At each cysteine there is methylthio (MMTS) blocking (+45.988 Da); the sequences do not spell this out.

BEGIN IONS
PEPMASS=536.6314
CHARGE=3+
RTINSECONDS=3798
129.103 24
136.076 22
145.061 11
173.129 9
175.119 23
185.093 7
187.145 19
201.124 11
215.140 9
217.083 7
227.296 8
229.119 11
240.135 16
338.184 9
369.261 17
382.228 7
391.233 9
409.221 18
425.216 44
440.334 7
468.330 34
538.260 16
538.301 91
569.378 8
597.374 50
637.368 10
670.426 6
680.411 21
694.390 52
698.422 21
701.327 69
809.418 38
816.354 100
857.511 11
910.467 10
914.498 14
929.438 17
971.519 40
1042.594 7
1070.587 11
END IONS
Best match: RLVVETTDGVISYR
Assignment confidence: 0.99
Competing matches: none found
Mods: none | Monoisotopic mass: 1606.8679 Da | Share of listed intensity explained: 64% | Bond coverage: 11 of 13 | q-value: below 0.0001 | Stretches of unproven order: R1-V3
Fragment assignments: immonium Y at 136.076; internal IS-CO at 173.129; y(1) at 175.119; internal IS at 201.124; internal TD at 217.083; internal VE at 229.119; y(2) at 338.184; b(3) at 369.261; b(7)-H2O 2+ at 391.233; y(3) at 425.216; a(4) at 440.334; b(4) at 468.330; y(4) at 538.301; a(5) at 569.378; b(5) at 597.374; y(5) at 637.368; a(6) at 670.426; b(6)-H2O at 680.411; y(6) at 694.390; b(6) at 698.422; y(7) at 809.418; y(8) at 910.467; b(8) at 914.498; b(9) at 971.519; a(10) at 1042.594; b(10) at 1070.587

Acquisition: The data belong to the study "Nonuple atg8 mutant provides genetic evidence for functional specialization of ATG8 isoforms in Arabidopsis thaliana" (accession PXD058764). The sample was obtained from Arabidopsis thaliana. Proteins were cut into peptides with trypsin. Instrument used: Orbitrap Exploris 480. Fragmentation used: HCD.